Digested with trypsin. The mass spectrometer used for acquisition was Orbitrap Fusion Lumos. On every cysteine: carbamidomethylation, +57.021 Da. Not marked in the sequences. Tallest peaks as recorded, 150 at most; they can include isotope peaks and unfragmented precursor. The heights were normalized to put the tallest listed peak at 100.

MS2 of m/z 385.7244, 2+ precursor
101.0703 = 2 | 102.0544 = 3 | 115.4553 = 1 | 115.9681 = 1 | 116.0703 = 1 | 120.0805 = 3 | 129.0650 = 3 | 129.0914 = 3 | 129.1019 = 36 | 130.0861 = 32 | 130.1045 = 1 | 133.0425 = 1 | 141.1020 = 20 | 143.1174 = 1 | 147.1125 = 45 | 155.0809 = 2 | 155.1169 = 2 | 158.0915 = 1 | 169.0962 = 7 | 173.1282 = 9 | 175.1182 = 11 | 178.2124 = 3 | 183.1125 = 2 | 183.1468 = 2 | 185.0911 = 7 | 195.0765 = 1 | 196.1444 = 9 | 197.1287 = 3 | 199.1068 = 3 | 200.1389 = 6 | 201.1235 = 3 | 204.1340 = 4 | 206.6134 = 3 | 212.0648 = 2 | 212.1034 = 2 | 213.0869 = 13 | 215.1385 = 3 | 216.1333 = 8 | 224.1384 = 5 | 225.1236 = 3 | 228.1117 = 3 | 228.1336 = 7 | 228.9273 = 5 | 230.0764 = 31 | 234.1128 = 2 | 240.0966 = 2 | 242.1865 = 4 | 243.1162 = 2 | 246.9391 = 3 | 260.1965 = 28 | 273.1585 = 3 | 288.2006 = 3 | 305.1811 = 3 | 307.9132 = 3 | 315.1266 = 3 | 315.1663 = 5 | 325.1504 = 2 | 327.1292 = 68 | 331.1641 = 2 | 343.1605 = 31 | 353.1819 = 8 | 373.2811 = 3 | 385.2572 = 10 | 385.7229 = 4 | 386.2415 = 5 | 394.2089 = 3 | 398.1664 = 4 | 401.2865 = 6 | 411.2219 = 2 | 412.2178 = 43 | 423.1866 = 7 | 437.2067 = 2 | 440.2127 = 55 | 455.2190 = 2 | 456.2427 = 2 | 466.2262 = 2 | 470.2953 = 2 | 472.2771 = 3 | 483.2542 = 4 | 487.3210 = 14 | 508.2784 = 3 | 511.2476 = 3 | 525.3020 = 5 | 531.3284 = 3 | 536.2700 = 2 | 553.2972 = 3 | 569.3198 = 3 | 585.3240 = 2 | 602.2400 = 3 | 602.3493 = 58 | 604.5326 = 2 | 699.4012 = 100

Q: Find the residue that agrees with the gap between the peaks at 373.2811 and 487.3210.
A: The difference is 114.0399, which corresponds to asparagine (N), residue mass 114.0429.

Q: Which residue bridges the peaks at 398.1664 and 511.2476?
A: Gap 113.0812: leucine or isoleucine (L/I), residue mass 113.0841.

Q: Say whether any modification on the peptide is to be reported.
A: No modifications to list.

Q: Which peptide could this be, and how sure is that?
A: APDNIIK 0.99

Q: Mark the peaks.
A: y1 at 147.1125 | y2 at 260.1965 | y3 at 373.2811 | y4 at 487.3210 | y5 at 602.3493 | y6 at 699.4012 | b2 at 169.0962 | b4 at 398.1664 | b5 at 511.2476 | y1-18 at 129.1019 | y1-17 at 130.0861 | y2-18 at 242.1865 | y4-17 at 470.2953 | y5-17 at 585.3240 | a2 at 141.1020 | a5 at 483.2542 | p^2 at 385.7229 | PDN internal at 327.1292 | DNI internal at 343.1605 | PDNI internal at 440.2127 | DNII internal at 456.2427 | PDNII internal at 553.2972 | y1-18 iso1 at 130.1045